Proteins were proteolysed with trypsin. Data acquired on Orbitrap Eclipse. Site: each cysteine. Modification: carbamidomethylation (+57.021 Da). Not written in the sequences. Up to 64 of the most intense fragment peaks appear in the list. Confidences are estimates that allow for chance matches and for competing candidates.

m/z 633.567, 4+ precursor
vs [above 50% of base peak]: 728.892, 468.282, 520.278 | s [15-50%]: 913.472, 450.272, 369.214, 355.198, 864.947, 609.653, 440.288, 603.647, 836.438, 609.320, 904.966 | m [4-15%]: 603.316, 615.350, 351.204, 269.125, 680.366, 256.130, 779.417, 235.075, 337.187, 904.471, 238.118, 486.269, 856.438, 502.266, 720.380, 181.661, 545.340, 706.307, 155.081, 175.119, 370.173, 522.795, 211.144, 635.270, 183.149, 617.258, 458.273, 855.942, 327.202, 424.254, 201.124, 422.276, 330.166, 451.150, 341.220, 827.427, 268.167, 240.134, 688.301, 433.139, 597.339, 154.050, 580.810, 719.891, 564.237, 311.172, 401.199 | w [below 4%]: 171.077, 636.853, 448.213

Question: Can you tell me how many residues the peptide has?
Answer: Number of residues: 23.

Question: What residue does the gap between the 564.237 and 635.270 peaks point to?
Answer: Subtraction gives 71.033, which matches the residue mass of alanine (A) (71.037).

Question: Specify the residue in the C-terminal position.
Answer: Arginine (R).

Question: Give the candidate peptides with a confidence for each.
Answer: SM[Oxidation]SELAAPGNTPSLDEVRDKIER, probability 99%

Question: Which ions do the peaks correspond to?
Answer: {"y1": 175.12, "y4": 545.34, "y7++": 458.27, "y8++": 522.80, "y10++": 636.85, "y11++": 680.37, "y12++": 728.89, "y12+++": 486.27, "y13++": 779.42, "y14++": 836.44, "y15++": 864.95, "y16++": 913.47, "y16+++": 609.32, "b2": 235.08, "b4": 451.15, "b5": 564.24, "b6": 635.27, "b7": 706.31, "y12-H2O++": 719.89, "y12-NH3++": 720.38, "y14-H2O++": 827.43, "y15-H2O++": 855.94, "y15-NH3++": 856.44, "y16-H2O++": 904.47, "y16-NH3++": 904.97, "b2-CH4SO": 171.08, "b4-H2O": 433.14, "b6-H2O": 617.26, "b7-H2O": 688.30, "internal PG": 155.08, "internal SL": 201.12, "internal AAP": 240.13, "internal PGN": 269.13, "internal SEL": 330.17, "internal PGNT": 370.17, "y16+++ 13C": 609.65}